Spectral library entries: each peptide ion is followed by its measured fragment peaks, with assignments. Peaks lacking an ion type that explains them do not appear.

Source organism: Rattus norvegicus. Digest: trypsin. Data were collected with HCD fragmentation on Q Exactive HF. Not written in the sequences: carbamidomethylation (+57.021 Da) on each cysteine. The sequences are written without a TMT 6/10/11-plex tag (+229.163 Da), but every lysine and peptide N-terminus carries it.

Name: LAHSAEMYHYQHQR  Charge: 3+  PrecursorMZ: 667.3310
<peaks>
110.072 [100] H immonium
175.119 [47] y1
230.170 [80] whole tag
319.696 [19] b4 2+
414.295 [19] b2
419.735 [78] b6 2+
434.712 [29] y6 2+
485.257 [36] b7 2+
568.290 [34] y4
731.362 [71] y5
838.464 [20] b6
868.420 [52] y6
969.509 [21] b7
1031.486 [22] y7
1132.569 [26] b8
</peaks>
Estimated confidence: near certain, 99%

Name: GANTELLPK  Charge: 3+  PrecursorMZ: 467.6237
<peaks>
102.056 [21] E immonium
230.171 [18] whole tag
237.168 [25] y2 2+
287.193 [2] b1
358.228 [3] b2
376.276 [34] y1
473.330 [100] y2
545.327 [3] a4
555.311 [6] b4-H2O
573.322 [13] b4
586.411 [5] y3
674.367 [8] a5
684.354 [3] b5-H2O
702.363 [57] b5
815.448 [31] b6
928.531 [3] b7
</peaks>
Estimated confidence: near certain, 99%

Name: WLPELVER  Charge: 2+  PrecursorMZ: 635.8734
<peaks>
102.055 [4] E immonium
112.087 [8] R-NH3 immonium
158.092 [9] y1-NH3
175.119 [100] y1
227.102 [7] int PE
229.117 [4] int VE
230.170 [76] whole tag
287.136 [15] y2-NH3
304.160 [5] y2
340.188 [10] int LPE
386.203 [5] y3-NH3
388.255 [21] a1
416.250 [56] b1
439.258 [5] int PELV
501.340 [10] a2
516.315 [33] y4
529.334 [64] b2
568.301 [4] int PELVE
727.430 [5] a4
742.411 [63] y6
755.430 [44] b4
855.494 [39] y7
868.513 [39] b5
967.576 [15] b6
1096.617 [21] b7
</peaks>
Estimated confidence: near certain, 99%

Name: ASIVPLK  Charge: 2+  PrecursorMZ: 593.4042
<peaks>
230.171 [94] whole tag
301.205 [14] b1
376.276 [100] y1
501.325 [22] b3
586.406 [47] y3
600.394 [31] b4
</peaks>
Estimated confidence: very likely, 85%

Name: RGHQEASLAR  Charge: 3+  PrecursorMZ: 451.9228
<peaks>
101.071 [16] Q immonium
110.072 [61] H immonium
112.087 [19] R-NH3 immonium
158.093 [29] y1-NH3
175.119 [100] y1
230.171 [21] whole tag
290.679 [17] b3 2+
410.718 [9] b5-NH3 2+
419.226 [19] b5 2+
446.246 [33] prec-NH3 3+
489.258 [13] b7-H2O 2+
498.266 [21] b7 2+
517.310 [22] y5
554.808 [24] b8 2+
563.322 [17] b3-NH3
590.329 [11] b9 2+
646.351 [26] y6
774.413 [12] y7
</peaks>
Estimated confidence: near certain, 99%